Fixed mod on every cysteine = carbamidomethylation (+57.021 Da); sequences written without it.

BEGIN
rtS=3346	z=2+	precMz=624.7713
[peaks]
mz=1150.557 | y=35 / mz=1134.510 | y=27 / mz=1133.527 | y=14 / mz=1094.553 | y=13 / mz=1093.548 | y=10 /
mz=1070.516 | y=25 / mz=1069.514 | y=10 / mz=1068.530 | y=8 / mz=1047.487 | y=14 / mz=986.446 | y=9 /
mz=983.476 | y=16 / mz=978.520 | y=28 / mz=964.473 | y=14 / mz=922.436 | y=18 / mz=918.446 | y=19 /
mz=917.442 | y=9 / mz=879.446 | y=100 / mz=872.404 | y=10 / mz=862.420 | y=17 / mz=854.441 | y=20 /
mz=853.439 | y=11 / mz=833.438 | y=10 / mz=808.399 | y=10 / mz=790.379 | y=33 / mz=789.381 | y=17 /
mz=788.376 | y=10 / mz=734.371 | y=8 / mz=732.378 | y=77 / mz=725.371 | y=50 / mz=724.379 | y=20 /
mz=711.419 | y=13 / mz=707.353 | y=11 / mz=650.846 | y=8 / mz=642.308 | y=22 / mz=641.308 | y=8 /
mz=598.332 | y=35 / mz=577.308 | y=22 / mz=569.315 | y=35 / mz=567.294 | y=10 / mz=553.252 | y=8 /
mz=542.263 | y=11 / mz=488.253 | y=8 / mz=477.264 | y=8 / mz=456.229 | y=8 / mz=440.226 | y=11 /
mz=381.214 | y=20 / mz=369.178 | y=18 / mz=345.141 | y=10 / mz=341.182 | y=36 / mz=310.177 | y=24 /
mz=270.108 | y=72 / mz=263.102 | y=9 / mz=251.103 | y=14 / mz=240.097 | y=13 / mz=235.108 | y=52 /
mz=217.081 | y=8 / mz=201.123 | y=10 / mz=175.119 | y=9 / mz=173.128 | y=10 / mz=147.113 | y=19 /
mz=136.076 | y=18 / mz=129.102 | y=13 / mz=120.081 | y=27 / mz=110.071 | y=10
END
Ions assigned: 147.113 y1 | 310.177 y2 | 381.214 y3 | 567.294 y4 | 725.371 y6 | 872.404 y7 | 986.446 y8 | 1133.527 y9 | 263.102 b2 | 129.102 y1-H2O | 707.353 y6-H2O | 808.399 y7-CH4SO | 1069.514 y9-CH4SO | 235.108 a2 | 120.081 immonium F | 136.076 immonium Y
Best candidate: DFNM[Oxidation]TGWAYK
Certainty: 0.99
Runners-up: none
PTMs: oxidation on M4
Molecular formula: C57H77N13O17S
Calculated monoisotopic mass: 1247.5281 Da
Precursor error: -0.0 ppm
Matched intensity: 24%
Bonds covered: 8 of 9
Protein match: Protein phosphatase 1H (Ppm1h, Q5M821)
Position in protein: 351-360
Neutral mass: 1247.528 Da
Order not fixed by the main ion series: T5-G6

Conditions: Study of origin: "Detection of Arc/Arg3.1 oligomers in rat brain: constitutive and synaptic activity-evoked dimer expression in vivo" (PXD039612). The sample was obtained from Rattus norvegicus. The enzyme used for digestion was trypsin. Instrument: Orbitrap Exploris 480, HCD.